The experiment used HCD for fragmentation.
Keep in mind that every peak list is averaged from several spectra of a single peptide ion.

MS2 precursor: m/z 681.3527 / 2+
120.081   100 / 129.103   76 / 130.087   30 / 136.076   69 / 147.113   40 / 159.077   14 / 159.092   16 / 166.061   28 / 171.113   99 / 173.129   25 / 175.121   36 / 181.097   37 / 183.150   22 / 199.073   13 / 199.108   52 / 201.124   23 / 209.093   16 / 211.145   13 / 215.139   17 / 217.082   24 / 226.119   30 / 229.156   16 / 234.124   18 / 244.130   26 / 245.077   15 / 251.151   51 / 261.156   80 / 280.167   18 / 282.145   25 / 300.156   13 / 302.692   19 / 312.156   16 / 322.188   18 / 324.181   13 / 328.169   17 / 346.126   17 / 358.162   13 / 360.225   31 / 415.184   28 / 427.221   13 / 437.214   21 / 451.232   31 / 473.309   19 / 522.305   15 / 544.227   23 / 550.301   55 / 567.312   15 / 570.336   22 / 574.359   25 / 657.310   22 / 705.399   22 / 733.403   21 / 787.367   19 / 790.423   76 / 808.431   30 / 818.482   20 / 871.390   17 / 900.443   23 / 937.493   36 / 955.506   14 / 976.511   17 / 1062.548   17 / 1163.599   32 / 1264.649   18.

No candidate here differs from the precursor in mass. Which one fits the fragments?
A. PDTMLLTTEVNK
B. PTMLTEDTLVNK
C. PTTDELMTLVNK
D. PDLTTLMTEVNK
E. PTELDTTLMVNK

PTTDELMTLVNK, labeled C. Totals of matched b and y ions: 4 for A, 8 for B, 15 for C, 5 for D and 8 for E.

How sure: high, 99%
Peak annotations:
ion	m/z
y1-H2O	129.10
y1-NH3	130.09
y1	147.11
a2	171.11
b2-H2O	181.10
b2	199.11
y2-NH3	244.13
y2	261.16
b3-H2O	282.15
b3	300.16
int(TDE)	346.13
int(DEL)	358.16
y3	360.23
b4	415.18
y4	473.31
b5	544.23
y5	574.36
b6	657.31
y6	705.40
y7	818.48
b8-H2O	871.39
y9	1062.55
y10	1163.60
y11	1264.65